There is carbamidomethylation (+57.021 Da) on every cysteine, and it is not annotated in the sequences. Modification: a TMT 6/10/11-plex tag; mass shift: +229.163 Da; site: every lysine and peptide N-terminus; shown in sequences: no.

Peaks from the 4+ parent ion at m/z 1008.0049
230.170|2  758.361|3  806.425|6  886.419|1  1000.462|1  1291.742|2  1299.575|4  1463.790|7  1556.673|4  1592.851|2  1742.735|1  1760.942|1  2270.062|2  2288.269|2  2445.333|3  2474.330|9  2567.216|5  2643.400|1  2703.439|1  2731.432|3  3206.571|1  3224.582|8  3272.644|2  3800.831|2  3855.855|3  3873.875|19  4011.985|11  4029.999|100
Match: GFSGLDGAKGDAGPAGP(+15.99)KGEP(+15.99)GSP(+15.99)GENGAP(+15.99)GQMGPR
Probability correct: 25%
Lower-ranked matches: GFSGLDGAKGDAGP(+15.99)AGPKGEP(+15.99)GSP(+15.99)GENGAP(+15.99)GQMGPR (5%)
The doubt is over which residue is modified.
Measured neutral mass: 4027.990 Da
Fragment matches (best match):
y7+ 758.361
y9+ +GA 886.419
y10+ +N 1000.462
y13+ +P(+15.99)GE 1299.575
y16+ +P(+15.99)GS 1556.673
y18+ +GE 1742.735
y21+ +GP(+15.99)K 2270.062
b6+ 806.425
b9+ +GAK 1291.742
b11+ +GD 1463.790
b22+ 2643.400
y30-NH3+ 3206.571
tag ion 230.170

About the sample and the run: Sample origin: Homo sapiens. The sample: material: esophageal biopsy; multiplexed: Barrett's esophagus, paired adjacent normal and non-Barrett's control biopsies. Proteins were subjected to digestion with trypsin. Mass spectrometer: Q Exactive HF-X. Multiply charged fragments may be listed at their singly charged m/z, since the data were charge-deconvoluted.